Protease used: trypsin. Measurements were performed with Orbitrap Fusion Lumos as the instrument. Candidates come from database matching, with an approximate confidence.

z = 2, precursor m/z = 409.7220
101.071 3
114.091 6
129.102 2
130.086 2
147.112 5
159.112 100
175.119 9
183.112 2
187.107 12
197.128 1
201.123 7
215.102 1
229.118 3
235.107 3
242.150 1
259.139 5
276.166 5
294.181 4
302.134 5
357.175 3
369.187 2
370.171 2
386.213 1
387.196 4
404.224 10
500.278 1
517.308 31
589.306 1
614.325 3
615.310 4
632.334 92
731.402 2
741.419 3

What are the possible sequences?
SVDLQTR
Assignment confidence: near certain
Runners-up: none in contention

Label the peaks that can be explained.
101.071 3 imm(Q)
114.091 6 none
129.102 2 none
130.086 2 none
147.112 5 none
159.112 100 a2
175.119 9 y1
183.112 2 none
187.107 12 b2
197.128 1 none
201.123 7 DL-CO internal
215.102 1 VD internal
229.118 3 DL internal
235.107 3 none
242.150 1 LQ internal
259.139 5 y2-NH3
276.166 5 y2
294.181 4 none
302.134 5 b3
357.175 3 DLQ internal
369.187 2 none
370.171 2 none
386.213 1 y3-H2O
387.196 4 y3-NH3
404.224 10 y3
500.278 1 y4-NH3
517.308 31 y4
589.306 1 none
614.325 3 y5-H2O
615.310 4 y5-NH3
632.334 92 y5
731.402 2 y6
741.419 3 none

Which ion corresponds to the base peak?
m/z 159.112, ion a2, the first 2 residues (SV), charge 1+, minus CO.

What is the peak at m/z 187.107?
At m/z 187.107 the ion is b2, which denotes the first 2 residues (SV), charge 1+.

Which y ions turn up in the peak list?
y1, y2, y3, y4, y5 and y6.

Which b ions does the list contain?
b2 and b3.